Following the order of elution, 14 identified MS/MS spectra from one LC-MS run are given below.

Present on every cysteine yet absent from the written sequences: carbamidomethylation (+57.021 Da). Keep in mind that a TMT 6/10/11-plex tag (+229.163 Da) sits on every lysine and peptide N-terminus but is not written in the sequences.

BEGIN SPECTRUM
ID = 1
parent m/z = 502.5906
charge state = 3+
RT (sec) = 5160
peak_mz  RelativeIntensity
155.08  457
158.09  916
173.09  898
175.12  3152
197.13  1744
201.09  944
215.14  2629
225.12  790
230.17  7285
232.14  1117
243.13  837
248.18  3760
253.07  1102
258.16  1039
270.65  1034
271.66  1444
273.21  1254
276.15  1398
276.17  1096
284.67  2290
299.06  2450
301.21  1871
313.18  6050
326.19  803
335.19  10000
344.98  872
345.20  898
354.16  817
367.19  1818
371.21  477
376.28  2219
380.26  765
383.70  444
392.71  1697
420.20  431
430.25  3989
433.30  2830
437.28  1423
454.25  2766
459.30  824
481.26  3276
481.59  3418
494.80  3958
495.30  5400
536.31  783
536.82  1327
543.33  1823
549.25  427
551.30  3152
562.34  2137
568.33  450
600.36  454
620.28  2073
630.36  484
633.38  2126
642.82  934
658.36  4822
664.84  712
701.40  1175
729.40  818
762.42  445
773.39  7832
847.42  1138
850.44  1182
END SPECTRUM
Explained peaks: 175.12 (y1) | 232.14 (y2) | 367.19 (y6++) | 301.21 (b1) | 430.25 (b2) | 543.33 (b3) | 658.36 (b4) | 773.39 (b5) | 158.09 (y1-NH3) | 371.21 (y3-NH3) | 568.33 (y5-CH4SO) | 335.19 (y6-CH4SO++) | 273.21 (a1) | 630.36 (a4) | 481.26 (prec-CH4SO+++) | 230.17 (intact tag) | 481.59 (prec-CH4SO+++ isotope)
Hits: {"AELDDTPM[Oxidation]RGR": "near certain, 99%"}
Chemical formula: C58[13C]4H105N18[15N]O22S
Theoretical neutral mass: 1504.7507 Da
Protein's organism: Homo sapiens

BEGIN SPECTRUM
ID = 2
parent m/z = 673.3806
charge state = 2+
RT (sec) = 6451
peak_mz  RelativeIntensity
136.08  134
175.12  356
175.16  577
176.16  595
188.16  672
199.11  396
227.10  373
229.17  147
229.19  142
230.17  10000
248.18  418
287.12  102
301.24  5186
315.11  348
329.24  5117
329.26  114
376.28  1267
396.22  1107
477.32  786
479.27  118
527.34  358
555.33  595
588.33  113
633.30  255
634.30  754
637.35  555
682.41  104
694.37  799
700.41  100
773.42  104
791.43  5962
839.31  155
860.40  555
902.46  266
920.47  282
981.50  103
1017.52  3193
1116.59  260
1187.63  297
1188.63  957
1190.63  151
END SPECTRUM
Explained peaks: 376.28 (y1) | 477.32 (y2) | 637.35 (y3) | 694.37 (y4) | 791.43 (y5) | 396.22 (y5++) | 920.47 (y6) | 1017.52 (y7) | 329.24 (b1) | 555.33 (b3) | 773.42 (y5-H2O) | 902.46 (y6-H2O) | 301.24 (a1) | 527.34 (a3) | 199.11 (internal PE-CO) | 227.10 (internal PE) | 315.11 (internal PGC) | 230.17 (intact tag)
Hits: {"VPEPGCTK": "near certain, 99%"}
Chemical formula: C53[13C]8H102N12[15N]2O17S
Theoretical neutral mass: 1344.7477 Da
Protein's organism: Homo sapiens

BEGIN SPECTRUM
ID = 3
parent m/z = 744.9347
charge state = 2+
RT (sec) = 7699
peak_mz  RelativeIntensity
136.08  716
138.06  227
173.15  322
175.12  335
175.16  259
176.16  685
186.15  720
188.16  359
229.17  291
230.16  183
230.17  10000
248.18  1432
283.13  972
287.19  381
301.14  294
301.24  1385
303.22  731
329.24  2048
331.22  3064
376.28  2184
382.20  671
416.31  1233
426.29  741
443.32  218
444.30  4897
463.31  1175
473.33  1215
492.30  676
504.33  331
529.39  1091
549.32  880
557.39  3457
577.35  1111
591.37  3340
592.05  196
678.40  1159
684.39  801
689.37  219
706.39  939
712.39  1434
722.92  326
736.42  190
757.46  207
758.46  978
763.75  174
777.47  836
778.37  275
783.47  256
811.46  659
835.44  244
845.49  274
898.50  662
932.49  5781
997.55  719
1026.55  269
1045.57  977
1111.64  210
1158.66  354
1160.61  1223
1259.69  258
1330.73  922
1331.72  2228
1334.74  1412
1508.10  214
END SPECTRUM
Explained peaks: 376.28 (y1) | 504.33 (y2) | 591.37 (y3) | 706.39 (y4) | 835.44 (y5) | 932.49 (y6) | 1045.57 (y7) | 1158.66 (y8) | 331.22 (b1) | 444.30 (b2) | 557.39 (b3) | 898.50 (b6) | 689.37 (y4-NH3) | 426.29 (b2-H2O) | 303.22 (a1) | 416.31 (a2) | 529.39 (a3) | 736.42 (prec-NH3++) | 230.17 (intact tag)
Hits: {"TLLPEDSQK": "near certain, 99%"}
Chemical formula: C60[13C]8H115N13[15N]2O21
Theoretical neutral mass: 1487.8601 Da
Protein's organism: Homo sapiens

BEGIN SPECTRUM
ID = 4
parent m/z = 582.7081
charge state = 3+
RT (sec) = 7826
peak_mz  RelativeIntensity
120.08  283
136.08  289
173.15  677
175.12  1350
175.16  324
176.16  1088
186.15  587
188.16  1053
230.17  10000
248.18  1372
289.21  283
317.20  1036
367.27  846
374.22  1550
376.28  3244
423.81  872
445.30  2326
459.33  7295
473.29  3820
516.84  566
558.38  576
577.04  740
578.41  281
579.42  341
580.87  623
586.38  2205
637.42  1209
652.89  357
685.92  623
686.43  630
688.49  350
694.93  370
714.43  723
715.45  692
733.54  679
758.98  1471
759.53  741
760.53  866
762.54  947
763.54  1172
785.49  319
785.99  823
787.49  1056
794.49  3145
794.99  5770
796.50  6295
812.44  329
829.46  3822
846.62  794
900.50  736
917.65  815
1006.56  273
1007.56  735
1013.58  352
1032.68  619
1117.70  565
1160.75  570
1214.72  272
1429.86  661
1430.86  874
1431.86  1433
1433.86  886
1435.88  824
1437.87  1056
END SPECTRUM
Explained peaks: 376.28 (y1) | 733.54 (y2) | 367.27 (y2++) | 846.62 (y3) | 423.81 (y3++) | 917.65 (y4) | 459.33 (y4++) | 1032.68 (y5) | 516.84 (y5++) | 1160.75 (y6) | 580.87 (y6++) | 637.42 (y7++) | 715.45 (y9++) | 317.20 (b1) | 374.22 (b2) | 473.29 (b3) | 586.38 (b4) | 714.43 (b5) | 829.46 (b6) | 900.50 (b7) | 1013.58 (b8) | 685.92 (b9++) | 812.44 (b6-NH3) | 289.21 (a1) | 445.30 (a3) | 558.38 (a4) | 577.04 (prec-NH3+++) | 230.17 (intact tag) | 686.43 (b9++ isotope)
Hits: {"SGVIQDALKK": "near certain, 99%"}
Chemical formula: C70[13C]12H143N16[15N]3O21
Theoretical neutral mass: 1745.1020 Da
Protein's organism: Homo sapiens

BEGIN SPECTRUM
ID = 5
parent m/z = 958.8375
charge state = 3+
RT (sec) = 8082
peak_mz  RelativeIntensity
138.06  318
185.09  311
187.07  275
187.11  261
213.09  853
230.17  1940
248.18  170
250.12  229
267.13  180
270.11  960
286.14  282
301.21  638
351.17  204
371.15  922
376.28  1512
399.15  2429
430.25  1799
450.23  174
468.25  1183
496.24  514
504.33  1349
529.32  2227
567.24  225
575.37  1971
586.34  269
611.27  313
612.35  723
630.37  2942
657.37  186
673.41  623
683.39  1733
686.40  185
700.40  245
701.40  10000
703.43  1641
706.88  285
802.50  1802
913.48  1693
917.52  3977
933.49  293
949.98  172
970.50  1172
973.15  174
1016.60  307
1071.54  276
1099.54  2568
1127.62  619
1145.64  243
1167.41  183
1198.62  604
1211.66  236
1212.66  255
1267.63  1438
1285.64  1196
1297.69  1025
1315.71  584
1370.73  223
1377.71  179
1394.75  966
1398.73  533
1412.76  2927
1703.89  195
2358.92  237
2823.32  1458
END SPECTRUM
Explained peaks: 376.28 (y1) | 504.33 (y2) | 575.37 (y3) | 703.43 (y4) | 802.50 (y5) | 917.52 (y6) | 1016.60 (y7) | 1145.64 (y8) | 301.21 (b1) | 430.25 (b2) | 529.32 (b3) | 630.37 (b4) | 701.40 (b5) | 913.48 (b7) | 970.50 (b8) | 1099.54 (b9) | 1198.62 (b10) | 1285.64 (b11) | 1398.73 (b12) | 686.40 (y4-NH3) | 1127.62 (y8-H2O) | 1315.71 (y10-CH4SO) | 1412.76 (y11-CH4SO) | 612.35 (b4-H2O) | 683.39 (b5-H2O) | 1267.63 (b11-H2O) | 673.41 (a5) | 1071.54 (a9) | 1370.73 (a12) | 185.09 (internal PS) | 187.07 (internal GE) | 187.11 (internal VS) | 213.09 (internal PD) | 270.11 (internal PDG) | 286.14 (internal GEV) | 399.15 (internal PDGE) | 230.17 (intact tag)
Hits: {"AEVTAPDGEVSLPSM[Oxidation]EVDVQAQK": "very likely, 90%"}
Chemical formula: C117[13C]8H206N28[15N]2O44S
Theoretical neutral mass: 2873.4734 Da
Protein's organism: Homo sapiens

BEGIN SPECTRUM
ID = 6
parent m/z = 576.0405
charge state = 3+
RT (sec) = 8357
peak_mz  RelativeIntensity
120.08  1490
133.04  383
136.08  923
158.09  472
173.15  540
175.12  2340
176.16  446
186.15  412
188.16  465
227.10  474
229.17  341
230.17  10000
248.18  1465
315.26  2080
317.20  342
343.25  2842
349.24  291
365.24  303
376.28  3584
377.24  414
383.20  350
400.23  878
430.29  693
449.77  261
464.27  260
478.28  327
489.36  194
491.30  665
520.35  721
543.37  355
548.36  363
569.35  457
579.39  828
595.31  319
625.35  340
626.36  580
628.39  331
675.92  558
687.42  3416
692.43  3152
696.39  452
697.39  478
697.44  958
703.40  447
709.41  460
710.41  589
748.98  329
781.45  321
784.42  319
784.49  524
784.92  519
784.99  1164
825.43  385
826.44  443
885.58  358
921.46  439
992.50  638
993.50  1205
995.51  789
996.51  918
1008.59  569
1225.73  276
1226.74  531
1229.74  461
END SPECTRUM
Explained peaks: 376.28 (y1) | 491.30 (y2) | 687.42 (y4) | 579.39 (y6++) | 692.43 (y8++) | 343.25 (b1) | 569.35 (b3) | 520.35 (b5++) | 675.92 (b8++) | 315.26 (a1) | 697.44 (internal PELK) | 230.17 (intact tag)
Hits: {"LPELKPVDK": "near certain, 99%"}
Chemical formula: C72[13C]12H143N14[15N]3O20
Theoretical neutral mass: 1725.1009 Da
Protein's organism: Homo sapiens

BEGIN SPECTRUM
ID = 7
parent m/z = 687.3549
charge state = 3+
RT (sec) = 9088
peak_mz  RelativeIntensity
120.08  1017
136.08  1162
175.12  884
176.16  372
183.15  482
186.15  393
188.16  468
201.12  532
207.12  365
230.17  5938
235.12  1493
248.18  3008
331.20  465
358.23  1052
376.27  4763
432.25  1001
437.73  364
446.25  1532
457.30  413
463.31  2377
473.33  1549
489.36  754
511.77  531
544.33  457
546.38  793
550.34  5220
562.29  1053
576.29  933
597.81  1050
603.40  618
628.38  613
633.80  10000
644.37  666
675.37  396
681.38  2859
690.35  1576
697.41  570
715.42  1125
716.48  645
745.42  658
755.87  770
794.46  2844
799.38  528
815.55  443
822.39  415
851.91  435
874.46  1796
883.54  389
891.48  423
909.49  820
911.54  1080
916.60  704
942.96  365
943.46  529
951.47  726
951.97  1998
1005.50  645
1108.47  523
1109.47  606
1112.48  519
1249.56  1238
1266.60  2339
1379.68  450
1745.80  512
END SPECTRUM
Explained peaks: 376.27 (y1) | 463.31 (y2) | 550.34 (y3) | 681.38 (y4) | 794.46 (y5) | 909.49 (y6) | 358.23 (b1) | 331.20 (b3++) | 891.48 (b5) | 446.25 (b5++) | 511.77 (b6++) | 576.29 (b7++) | 1266.60 (b8) | 633.80 (b8++) | 1379.68 (b9) | 690.35 (b9++) | 755.87 (b10++) | 799.38 (b11++) | 644.37 (b3-NH3) | 745.42 (b4-NH3) | 874.46 (b5-NH3) | 437.73 (b5-NH3++) | 1005.50 (b6-NH3) | 1249.56 (b8-NH3) | 120.08 (immonium F) | 230.17 (intact tag)
Hits: {"QFRTEMEDLMSSK": "near certain, 99%"}
Chemical formula: C82[13C]8H148N20[15N]2O28S2
Theoretical neutral mass: 2059.0484 Da
Protein's organism: Homo sapiens

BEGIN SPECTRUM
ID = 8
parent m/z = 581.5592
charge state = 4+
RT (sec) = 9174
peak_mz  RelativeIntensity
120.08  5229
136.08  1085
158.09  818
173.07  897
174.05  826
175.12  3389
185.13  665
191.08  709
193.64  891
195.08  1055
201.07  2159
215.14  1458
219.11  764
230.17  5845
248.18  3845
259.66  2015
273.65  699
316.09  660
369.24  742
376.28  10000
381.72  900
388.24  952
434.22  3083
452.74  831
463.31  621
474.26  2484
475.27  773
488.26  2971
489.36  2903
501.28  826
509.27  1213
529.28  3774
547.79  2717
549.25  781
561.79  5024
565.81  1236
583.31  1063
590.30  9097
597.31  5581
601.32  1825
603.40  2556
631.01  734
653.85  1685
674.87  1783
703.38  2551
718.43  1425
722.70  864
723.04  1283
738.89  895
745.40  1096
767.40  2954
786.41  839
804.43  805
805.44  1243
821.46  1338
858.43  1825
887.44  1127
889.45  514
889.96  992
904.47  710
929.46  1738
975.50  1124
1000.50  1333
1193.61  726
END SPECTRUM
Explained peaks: 175.12 (y1) | 434.22 (y3) | 549.25 (y4) | 509.27 (y9++) | 565.81 (y10++) | 601.32 (y11++) | 674.87 (y12++) | 738.89 (y14++) | 767.40 (y15++) | 889.45 (y17++) | 193.64 (b1++) | 273.65 (b2++) | 904.47 (b6) | 452.74 (b6++) | 975.50 (b7) | 488.26 (b7++) | 561.79 (b8++) | 1193.61 (b9) | 597.31 (b9++) | 653.85 (b10++) | 158.09 (y1-NH3) | 858.43 (y7-NH3) | 929.46 (y8-NH3) | 1000.50 (y9-NH3) | 529.28 (b2-NH3) | 887.44 (b6-NH3) | 185.13 (internal AL) | 219.11 (internal AF) | 120.08 (immonium F) | 230.17 (intact tag) | 889.96 (y17++ isotope)
Hits: {"RCPFGGAFALAAGLRDCVR": "near certain, 99%"}
Chemical formula: C98[13C]4H164N31[15N]O26S2
Theoretical neutral mass: 2322.2041 Da
Protein's organism: Homo sapiens

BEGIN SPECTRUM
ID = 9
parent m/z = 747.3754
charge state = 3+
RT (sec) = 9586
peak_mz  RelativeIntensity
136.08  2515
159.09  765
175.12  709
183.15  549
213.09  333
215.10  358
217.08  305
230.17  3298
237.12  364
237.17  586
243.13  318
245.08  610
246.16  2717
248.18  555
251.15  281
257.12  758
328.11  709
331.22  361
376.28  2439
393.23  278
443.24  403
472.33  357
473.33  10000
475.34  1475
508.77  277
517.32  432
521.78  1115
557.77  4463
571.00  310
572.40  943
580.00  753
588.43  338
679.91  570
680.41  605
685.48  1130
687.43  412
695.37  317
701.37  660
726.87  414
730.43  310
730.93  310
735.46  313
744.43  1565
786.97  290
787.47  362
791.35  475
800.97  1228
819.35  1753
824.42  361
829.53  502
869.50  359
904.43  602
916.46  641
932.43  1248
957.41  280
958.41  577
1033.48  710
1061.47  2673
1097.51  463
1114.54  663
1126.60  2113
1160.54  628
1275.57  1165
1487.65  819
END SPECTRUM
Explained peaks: 175.12 (y1) | 246.16 (y2) | 916.46 (y8) | 1126.60 (y10) | 393.23 (b1) | 1114.54 (b7) | 557.77 (b7++) | 726.87 (b11++) | 695.37 (b3-NH3) | 824.42 (b4-NH3) | 1097.51 (b7-NH3) | 136.08 (immonium Y) | 159.09 (immonium W) | 230.17 (intact tag)
Hits: {"YYRESADPLGAWLQDAR": "very likely, 90%"}
Chemical formula: C98[13C]4H151N26[15N]O30
Theoretical neutral mass: 2239.1225 Da
Protein's organism: Homo sapiens

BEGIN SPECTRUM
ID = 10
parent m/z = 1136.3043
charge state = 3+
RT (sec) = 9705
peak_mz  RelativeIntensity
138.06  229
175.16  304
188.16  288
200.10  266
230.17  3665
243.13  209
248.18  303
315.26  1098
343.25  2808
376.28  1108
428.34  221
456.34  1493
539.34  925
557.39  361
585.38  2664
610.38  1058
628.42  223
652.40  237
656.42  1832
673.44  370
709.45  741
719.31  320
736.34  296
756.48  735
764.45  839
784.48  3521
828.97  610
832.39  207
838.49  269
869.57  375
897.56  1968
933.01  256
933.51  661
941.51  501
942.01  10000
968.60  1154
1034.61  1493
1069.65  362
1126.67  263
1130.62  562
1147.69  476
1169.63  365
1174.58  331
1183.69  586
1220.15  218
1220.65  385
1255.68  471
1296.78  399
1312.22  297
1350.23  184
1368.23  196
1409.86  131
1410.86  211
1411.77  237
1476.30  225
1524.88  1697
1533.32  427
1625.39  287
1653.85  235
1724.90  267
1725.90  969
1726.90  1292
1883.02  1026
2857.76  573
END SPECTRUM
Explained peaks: 376.28 (y1) | 539.34 (y2) | 610.38 (y3) | 709.45 (y4) | 838.49 (y5) | 1034.61 (y7) | 1147.69 (y8) | 652.40 (y9++) | 764.45 (y11++) | 828.97 (y12++) | 1883.02 (y14) | 942.01 (y14++) | 1169.63 (y19++) | 1220.15 (y20++) | 1255.68 (y21++) | 1312.22 (y22++) | 1411.77 (y24++) | 941.51 (y24+++) | 1476.30 (y25++) | 343.25 (b1) | 456.34 (b2) | 585.38 (b3) | 656.42 (b4) | 784.48 (b5) | 897.56 (b6) | 968.60 (b7) | 1069.65 (b8) | 1126.67 (b9) | 1183.69 (b10) | 1296.78 (b11) | 1409.86 (b12) | 1524.88 (b13) | 1130.62 (b19++) | 933.01 (y14-H2O++) | 933.51 (y14-NH3++) | 315.26 (a1) | 428.34 (a2) | 557.39 (a3) | 628.42 (a4) | 756.48 (a5) | 869.57 (a6) | 200.10 (internal AQ) | 243.13 (internal LE) | 736.34 (internal PEESHR) | 230.17 (intact tag) | 1220.65 (y20++ isotope) | 1410.86 (b12 isotope)
Hits: {"LLEAQIATGGIIDPEESHRLPVEVAYK": "near certain, 99%"}
Chemical formula: C148[13C]8H254N36[15N]2O46
Theoretical neutral mass: 3405.8914 Da
Protein's organism: Homo sapiens

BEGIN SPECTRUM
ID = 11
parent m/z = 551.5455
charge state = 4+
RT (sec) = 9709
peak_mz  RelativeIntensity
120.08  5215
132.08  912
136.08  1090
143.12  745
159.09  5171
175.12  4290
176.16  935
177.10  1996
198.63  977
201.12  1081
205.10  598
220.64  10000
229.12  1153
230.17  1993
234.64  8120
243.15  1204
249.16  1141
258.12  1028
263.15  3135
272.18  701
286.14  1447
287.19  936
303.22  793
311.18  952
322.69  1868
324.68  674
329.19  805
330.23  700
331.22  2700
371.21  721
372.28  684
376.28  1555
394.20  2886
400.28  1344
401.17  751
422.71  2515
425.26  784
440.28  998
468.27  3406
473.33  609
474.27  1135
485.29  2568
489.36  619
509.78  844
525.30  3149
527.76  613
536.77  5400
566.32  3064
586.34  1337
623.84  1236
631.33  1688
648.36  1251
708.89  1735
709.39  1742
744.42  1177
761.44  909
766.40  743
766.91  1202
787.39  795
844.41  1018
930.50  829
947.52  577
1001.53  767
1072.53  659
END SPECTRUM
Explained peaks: 175.12 (y1) | 485.29 (y4) | 243.15 (y4++) | 648.36 (y5) | 324.68 (y5++) | 761.44 (y6) | 947.52 (y7) | 474.27 (y7++) | 509.78 (y8++) | 566.32 (y9++) | 623.84 (y10++) | 708.89 (y12++) | 766.40 (y13++) | 331.22 (b1) | 468.27 (b2) | 234.64 (b2++) | 525.30 (b3) | 263.15 (b3++) | 787.39 (b5) | 394.20 (b5++) | 844.41 (b6) | 422.71 (b6++) | 1072.53 (b8) | 536.77 (b8++) | 631.33 (y5-NH3) | 744.42 (y6-NH3) | 930.50 (y7-NH3) | 1001.53 (y8-NH3) | 527.76 (b8-H2O++) | 303.22 (a1) | 440.28 (a2) | 177.10 (internal GF-CO) | 201.12 (internal LD-CO) | 205.10 (internal GF) | 229.12 (internal LD) | 258.12 (internal AW) | 286.14 (internal DGL) | 311.18 (internal PGR) | 371.21 (internal LAW) | 401.17 (internal DGLD) | 120.08 (immonium F) | 136.08 (immonium Y) | 159.09 (immonium W) | 230.17 (intact tag) | 709.39 (y12++ isotope) | 766.91 (y13++ isotope)
Hits: {"THGFDGLDLAWLYPGRR": "near certain, 99%"}
Chemical formula: C99[13C]4H152N27[15N]O26
Theoretical neutral mass: 2202.1537 Da
Protein's organism: Homo sapiens

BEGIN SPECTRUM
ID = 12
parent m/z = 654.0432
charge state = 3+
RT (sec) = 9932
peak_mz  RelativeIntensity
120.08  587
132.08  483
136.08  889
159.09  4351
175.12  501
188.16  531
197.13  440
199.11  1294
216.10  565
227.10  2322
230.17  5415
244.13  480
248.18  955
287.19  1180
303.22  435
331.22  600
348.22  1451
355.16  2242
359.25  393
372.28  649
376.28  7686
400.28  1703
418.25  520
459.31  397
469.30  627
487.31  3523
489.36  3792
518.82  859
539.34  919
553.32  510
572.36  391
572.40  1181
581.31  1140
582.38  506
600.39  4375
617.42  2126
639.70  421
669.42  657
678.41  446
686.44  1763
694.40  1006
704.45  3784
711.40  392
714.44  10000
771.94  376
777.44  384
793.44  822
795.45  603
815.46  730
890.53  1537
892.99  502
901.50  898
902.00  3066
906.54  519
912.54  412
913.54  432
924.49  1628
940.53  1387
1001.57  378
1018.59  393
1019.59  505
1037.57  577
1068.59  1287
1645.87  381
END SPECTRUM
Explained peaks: 376.28 (y1) | 539.34 (y2) | 348.22 (y3++) | 518.82 (y6++) | 771.94 (y10++) | 815.46 (y11++) | 331.22 (b1) | 418.25 (b2) | 581.31 (b3) | 694.40 (b4) | 795.45 (b5) | 924.49 (b6) | 1037.57 (b7) | 711.40 (b10++) | 359.25 (y1-NH3) | 678.41 (y3-NH3) | 793.44 (y4-NH3) | 777.44 (b5-H2O) | 303.22 (a1) | 553.32 (a3) | 136.08 (immonium Y) | 230.17 (intact tag)
Hits: {"TSYLTELIDRYK": "near certain, 99%"}
Chemical formula: C84[13C]8H148N18[15N]2O26
Theoretical neutral mass: 1959.1083 Da
Protein's organism: Homo sapiens

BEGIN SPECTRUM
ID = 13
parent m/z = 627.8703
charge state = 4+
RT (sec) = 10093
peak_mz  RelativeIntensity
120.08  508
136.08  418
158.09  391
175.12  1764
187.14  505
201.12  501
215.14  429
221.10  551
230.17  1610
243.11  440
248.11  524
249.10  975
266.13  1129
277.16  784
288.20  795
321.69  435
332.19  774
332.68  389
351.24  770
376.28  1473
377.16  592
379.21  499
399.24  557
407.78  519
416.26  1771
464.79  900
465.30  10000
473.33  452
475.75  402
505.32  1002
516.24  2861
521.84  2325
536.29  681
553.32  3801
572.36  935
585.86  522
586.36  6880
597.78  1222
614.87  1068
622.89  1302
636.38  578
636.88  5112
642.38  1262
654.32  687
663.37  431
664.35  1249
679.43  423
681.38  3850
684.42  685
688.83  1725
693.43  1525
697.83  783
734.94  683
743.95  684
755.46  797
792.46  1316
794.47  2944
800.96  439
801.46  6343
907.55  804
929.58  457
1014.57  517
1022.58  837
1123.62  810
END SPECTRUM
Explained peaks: 175.12 (y1) | 288.20 (y2) | 416.26 (y3) | 553.32 (y4) | 277.16 (y4++) | 681.38 (y5) | 794.47 (y6) | 907.55 (y7) | 1022.58 (y8) | 1123.62 (y9) | 351.24 (b2++) | 407.78 (b3++) | 929.58 (b4) | 465.30 (b4++) | 521.84 (b5++) | 586.36 (b6++) | 636.88 (b7++) | 693.43 (b8++) | 743.95 (b9++) | 801.46 (b10++) | 158.09 (y1-NH3) | 399.24 (y3-NH3) | 536.29 (y4-NH3) | 664.35 (y5-NH3) | 332.68 (y5-NH3++) | 684.42 (b8-H2O++) | 734.94 (b9-H2O++) | 792.46 (b10-H2O++) | 187.14 (internal TL-CO) | 215.14 (internal TL) | 266.13 (internal QH) | 379.21 (internal LQH) | 230.17 (intact tag)
Hits: {"NKLDLETLTDILQHQIR": "near certain, 99%"}
Chemical formula: C105[13C]8H192N28[15N]2O33
Theoretical neutral mass: 2507.4477 Da
Protein's organism: Homo sapiens

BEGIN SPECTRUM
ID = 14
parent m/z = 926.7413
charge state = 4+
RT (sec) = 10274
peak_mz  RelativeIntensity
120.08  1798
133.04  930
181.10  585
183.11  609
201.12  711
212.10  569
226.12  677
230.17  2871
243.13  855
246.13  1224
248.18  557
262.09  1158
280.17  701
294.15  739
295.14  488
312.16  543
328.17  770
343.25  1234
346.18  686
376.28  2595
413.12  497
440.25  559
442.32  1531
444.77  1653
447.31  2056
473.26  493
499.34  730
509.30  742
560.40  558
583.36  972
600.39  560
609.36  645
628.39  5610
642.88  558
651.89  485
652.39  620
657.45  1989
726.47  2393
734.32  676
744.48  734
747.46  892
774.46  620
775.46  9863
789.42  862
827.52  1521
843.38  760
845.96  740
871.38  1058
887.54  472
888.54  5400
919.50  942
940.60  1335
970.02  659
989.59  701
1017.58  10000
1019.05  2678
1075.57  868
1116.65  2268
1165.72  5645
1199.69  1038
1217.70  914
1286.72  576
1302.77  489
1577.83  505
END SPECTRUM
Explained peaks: 376.28 (y1) | 447.31 (y2) | 560.40 (y3) | 657.45 (y4) | 744.48 (y5) | 343.25 (b1) | 442.32 (b2) | 499.34 (b3) | 628.39 (b4) | 775.46 (b5) | 888.54 (b6) | 1017.58 (b7) | 1116.65 (b8) | 1217.70 (b9) | 726.47 (y5-H2O) | 827.52 (y6-CH4SO) | 940.60 (y7-CH4SO) | 1165.72 (y9-CH4SO) | 1302.77 (y10-CH4SO) | 1577.83 (y12-CH4SO) | 1199.69 (b9-H2O) | 600.39 (a4) | 747.46 (a5) | 989.59 (a7) | 183.11 (internal VT-H2O) | 201.12 (internal VT) | 212.10 (internal NP) | 226.12 (internal PQ) | 243.13 (internal LE) | 262.09 (internal TC) | 328.17 (internal PTF-H2O) | 346.18 (internal PTF) | 413.12 (internal CDH) | 734.32 (internal PTFICD) | 120.08 (immonium F) | 133.04 (immonium C(cam)) | 230.17 (intact tag)
Hits: {"LVGEFLEVTCINPTFICDHPQIM[Oxidation]SPLAK": "near certain, 99%"}
Chemical formula: C161[13C]8H269N37[15N]2O47S3
Theoretical neutral mass: 3702.9229 Da
Protein's organism: Homo sapiens

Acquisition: In terms of species, the sample is from Homo sapiens. Protease used: trypsin. Instrument used: Q Exactive. Fragmentation used: HCD.